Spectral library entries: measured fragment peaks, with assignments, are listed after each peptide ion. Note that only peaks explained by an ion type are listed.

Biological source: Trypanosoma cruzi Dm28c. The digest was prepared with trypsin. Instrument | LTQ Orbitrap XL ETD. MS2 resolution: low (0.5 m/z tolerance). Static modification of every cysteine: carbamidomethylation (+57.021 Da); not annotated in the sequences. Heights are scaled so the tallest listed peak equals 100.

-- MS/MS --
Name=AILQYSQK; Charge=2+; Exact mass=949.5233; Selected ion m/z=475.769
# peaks
157.05 | 17.1 = a2
185.06 | 28.5 = b2
298.14 | 14.9 = b3
362.21 | 17.0 = y3
383.78 | 76.3 = y6(2+)
525.31 | 35.2 = y4
589.40 | 14.3 = b5
653.36 | 41.2 = y5
766.43 | 100.0 = y6
767.53 | 19.3 = y6 iso1
Match probability: 0.95

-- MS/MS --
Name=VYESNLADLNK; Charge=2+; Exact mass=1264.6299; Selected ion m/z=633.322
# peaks
235.09 | 37.4 = a2
261.20 | 11.4 = y2
263.11 | 38.2 = b2
374.27 | 10.8 = y3
392.24 | 12.6 = b3
479.27 | 29.7 = b4
489.31 | 40.5 = y4
490.31 | 10.6 = y4 iso1
543.38 | 7.2 = y5-NH3
560.35 | 55.5 = y5
561.40 | 15.6 = y5 iso1
575.32 | 11.8 = b5-H2O
583.73 | 15.4 = y10(2+)
593.26 | 10.8 = b5
673.44 | 24.0 = y6
674.51 | 7.2 = y6 iso1
689.38 | 12.8 = b6-NH3
706.40 | 14.7 = b6
777.52 | 12.4 = b7
778.47 | 6.8 = b7 iso1
787.54 | 20.2 = y7
788.57 | 8.9 = y7 iso1
874.51 | 60.7 = y8
875.52 | 25.9 = y8 iso1
892.56 | 10.3 = b8
985.61 | 6.9 = y9-H2O
986.54 | 10.6 = y9-NH3
1003.54 | 100.0 = y9
1004.61 | 46.2 = y9 iso1
Match probability: 0.99

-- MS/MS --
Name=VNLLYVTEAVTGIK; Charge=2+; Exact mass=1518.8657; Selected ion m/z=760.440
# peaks
327.19 | 46.0 = b3
418.30 | 28.5 = y4
588.24 | 39.0 = y6
702.58 | 82.5 = b6
711.24 | 50.5 = y13(2+)
717.32 | 60.4 = y7
718.44 | 31.8 = y7 iso1
818.61 | 100.0 = y8
819.63 | 28.4 = y8 iso1
917.63 | 87.8 = y9
918.59 | 26.8 = y9 iso1
1080.71 | 85.3 = y10
1081.69 | 37.6 = y10 iso1
1193.55 | 53.4 = y11
Match probability: 0.99

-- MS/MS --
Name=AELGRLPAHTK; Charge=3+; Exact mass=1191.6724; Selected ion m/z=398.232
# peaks
201.02 | 8.4 = b2
440.45 | 14.5 = y8(2+)
496.99 | 100.0 = y9(2+)
561.49 | 8.3 = y10(2+)
Match probability: 0.99